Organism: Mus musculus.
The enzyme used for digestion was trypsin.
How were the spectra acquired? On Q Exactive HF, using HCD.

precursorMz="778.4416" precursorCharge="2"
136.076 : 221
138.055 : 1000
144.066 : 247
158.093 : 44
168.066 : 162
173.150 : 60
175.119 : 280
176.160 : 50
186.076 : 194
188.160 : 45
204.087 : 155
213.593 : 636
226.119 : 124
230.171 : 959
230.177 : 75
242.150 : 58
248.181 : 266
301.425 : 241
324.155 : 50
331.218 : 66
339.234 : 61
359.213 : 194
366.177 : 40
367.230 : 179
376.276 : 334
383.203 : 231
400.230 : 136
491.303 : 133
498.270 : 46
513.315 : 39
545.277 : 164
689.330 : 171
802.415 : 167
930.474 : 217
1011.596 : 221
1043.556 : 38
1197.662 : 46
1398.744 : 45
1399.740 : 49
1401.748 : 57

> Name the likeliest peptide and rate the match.
(tmt)-EADGSLQLLPQR
Confidence: 90%

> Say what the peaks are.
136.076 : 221 [?]
138.055 : 1000 [?]
144.066 : 247 [?]
158.093 : 44 [y1-NH3]
168.066 : 162 [?]
173.150 : 60 [?]
175.119 : 280 [y1]
176.160 : 50 [?]
186.076 : 194 [?]
188.160 : 45 [?]
204.087 : 155 [?]
213.593 : 636 [?]
226.119 : 124 [?]
230.171 : 959 [cleaved tag]
230.177 : 75 [?]
242.150 : 58 [?]
248.181 : 266 [?]
301.425 : 241 [?]
324.155 : 50 [?]
331.218 : 66 [a1]
339.234 : 61 [?]
359.213 : 194 [b1]
366.177 : 40 [?]
367.230 : 179 [?]
376.276 : 334 [?]
383.203 : 231 [y3-NH3]
400.230 : 136 [y3]
491.303 : 133 [?]
498.270 : 46 [?]
513.315 : 39 [y4]
545.277 : 164 [b3]
689.330 : 171 [b5]
802.415 : 167 [b6]
930.474 : 217 [b7]
1011.596 : 221 [y9]
1043.556 : 38 [b8]
1197.662 : 46 [y11]
1398.744 : 45 [?]
1399.740 : 49 [?]
1401.748 : 57 [?]

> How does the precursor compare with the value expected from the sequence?
Against the calculated m/z of 778.4357, the error is +7.6 ppm.

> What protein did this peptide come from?
Alanine--tRNA ligase, mitochondrial (Aars2, Q14CH7), residues 246 to 257.